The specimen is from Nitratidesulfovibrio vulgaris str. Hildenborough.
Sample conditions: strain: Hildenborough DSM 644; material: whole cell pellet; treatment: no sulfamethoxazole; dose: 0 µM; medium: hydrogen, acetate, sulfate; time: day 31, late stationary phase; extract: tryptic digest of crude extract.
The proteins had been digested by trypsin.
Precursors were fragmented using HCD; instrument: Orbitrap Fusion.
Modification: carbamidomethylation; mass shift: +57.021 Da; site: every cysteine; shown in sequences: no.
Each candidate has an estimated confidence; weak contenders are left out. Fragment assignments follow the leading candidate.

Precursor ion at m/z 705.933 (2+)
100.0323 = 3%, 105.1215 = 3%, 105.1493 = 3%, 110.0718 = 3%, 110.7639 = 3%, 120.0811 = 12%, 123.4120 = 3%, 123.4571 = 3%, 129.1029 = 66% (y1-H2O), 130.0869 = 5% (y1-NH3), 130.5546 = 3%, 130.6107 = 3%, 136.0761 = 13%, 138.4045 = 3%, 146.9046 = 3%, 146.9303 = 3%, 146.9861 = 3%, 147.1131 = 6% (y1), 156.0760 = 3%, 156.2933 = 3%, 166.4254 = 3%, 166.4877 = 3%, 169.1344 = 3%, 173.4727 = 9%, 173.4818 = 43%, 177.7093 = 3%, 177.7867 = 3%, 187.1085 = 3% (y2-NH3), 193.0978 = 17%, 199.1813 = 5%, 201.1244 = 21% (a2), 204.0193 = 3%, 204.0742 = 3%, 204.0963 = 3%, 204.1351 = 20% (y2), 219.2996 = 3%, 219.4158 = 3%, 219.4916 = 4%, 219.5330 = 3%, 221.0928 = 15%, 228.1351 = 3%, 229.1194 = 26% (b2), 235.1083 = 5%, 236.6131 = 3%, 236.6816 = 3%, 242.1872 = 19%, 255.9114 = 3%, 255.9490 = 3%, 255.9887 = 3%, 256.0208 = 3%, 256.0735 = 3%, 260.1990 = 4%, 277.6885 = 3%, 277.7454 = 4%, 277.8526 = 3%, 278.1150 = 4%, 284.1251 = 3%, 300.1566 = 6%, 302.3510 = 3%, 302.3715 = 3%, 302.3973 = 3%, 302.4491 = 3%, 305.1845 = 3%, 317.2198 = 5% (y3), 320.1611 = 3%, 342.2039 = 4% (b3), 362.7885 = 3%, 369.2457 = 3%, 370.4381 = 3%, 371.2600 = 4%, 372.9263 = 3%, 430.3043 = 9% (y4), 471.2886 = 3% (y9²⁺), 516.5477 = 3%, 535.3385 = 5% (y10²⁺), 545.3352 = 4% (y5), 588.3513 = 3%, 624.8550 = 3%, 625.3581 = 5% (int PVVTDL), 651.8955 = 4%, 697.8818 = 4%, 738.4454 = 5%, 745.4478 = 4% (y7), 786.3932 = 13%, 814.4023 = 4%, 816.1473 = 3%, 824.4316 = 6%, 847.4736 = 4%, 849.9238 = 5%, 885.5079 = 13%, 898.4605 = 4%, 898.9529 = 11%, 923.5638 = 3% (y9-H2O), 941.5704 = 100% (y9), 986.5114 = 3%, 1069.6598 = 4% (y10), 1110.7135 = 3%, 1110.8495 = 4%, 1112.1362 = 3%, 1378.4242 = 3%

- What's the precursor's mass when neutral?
  1409.851 Da, which is the difference m/z − 1.00728 multiplied by 2.

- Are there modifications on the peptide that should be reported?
  None.

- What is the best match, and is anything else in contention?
  IDLKPVVTDLLGK, 0.99

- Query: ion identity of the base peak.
  At m/z 941.5704 the ion is y9, which denotes the last 9 residues (PVVTDLLGK), charge 1+.

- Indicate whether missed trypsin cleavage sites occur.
  The peptide contains none.

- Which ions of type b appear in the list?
  b2 and b3.